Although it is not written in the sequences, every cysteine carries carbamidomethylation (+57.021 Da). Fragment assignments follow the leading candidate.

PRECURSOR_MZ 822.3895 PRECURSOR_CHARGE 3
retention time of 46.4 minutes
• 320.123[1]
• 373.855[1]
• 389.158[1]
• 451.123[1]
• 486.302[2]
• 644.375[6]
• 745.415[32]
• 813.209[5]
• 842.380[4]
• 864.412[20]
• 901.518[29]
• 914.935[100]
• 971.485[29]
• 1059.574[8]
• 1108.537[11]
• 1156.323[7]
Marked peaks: 486.30 [y4]; 644.38 [y6 +GT]; 745.42 [y7 +T]; 901.52 [y9 +GV]; 1059.57 [y11 +SA]; 864.41 [y18^2+]; 914.94 [y19^2+ +T]; 971.49 [y20^2+ +I]; 320.12 [b3-H2O]
Best hit: YSSWITGNTSDATSAGVTGTPTLR and a sodium ion in place of a proton (+21.982 Da), position not fixed by the fragments (40%)
Neutral mass: 2464.147 Da

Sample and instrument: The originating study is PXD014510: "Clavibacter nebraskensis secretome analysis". The sample analysed here came from Clavibacter nebraskensis NCPPB 2581. Sample details: material: bacterial secretome; strain: DOAB232 (weakly aggressive); medium: tomato xylem sap (non-host). Protein cleavage by trypsin. Note that the instrument was Q Exactive.